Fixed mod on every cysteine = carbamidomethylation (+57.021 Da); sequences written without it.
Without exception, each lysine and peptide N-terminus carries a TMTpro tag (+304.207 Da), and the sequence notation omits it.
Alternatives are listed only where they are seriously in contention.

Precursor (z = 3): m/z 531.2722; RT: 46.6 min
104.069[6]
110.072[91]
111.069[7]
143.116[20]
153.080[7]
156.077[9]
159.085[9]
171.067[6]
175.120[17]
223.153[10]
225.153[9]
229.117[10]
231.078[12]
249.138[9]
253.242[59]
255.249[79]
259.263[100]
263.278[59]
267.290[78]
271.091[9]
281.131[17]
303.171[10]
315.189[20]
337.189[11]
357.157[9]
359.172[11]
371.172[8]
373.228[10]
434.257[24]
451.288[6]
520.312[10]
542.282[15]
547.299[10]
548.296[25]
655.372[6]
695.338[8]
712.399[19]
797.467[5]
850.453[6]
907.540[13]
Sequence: ENM(ox)GQGIMVHR
Chance of being right: 99%
Competing matches: none
Mods: oxidation on M3; Formula: C59[13C]7H111N19[15N]2O20S2; Calculated mass: 1590.7931 Da; Share of listed intensity explained: 25%; Backbone bonds with an ion: 7 of 10; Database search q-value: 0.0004; Order taken from the database: G4-Q5, M8-H10
Assignments: 175.120: y1 +R | 542.282: y4 +MVH | 655.372: y5 +I | 712.399: y6 +G | 434.257: b1 +E | 548.296: b2 +N | 695.338: b3 +M(ox) | 520.312: a2 | 110.072: imm H

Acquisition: Sample origin: Cricetulus griseus. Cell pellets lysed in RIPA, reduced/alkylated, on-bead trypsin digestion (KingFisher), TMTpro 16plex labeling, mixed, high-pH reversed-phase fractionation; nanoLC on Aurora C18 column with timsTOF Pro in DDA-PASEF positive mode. Digestion was done with trypsin. MS used: timsTOF Pro.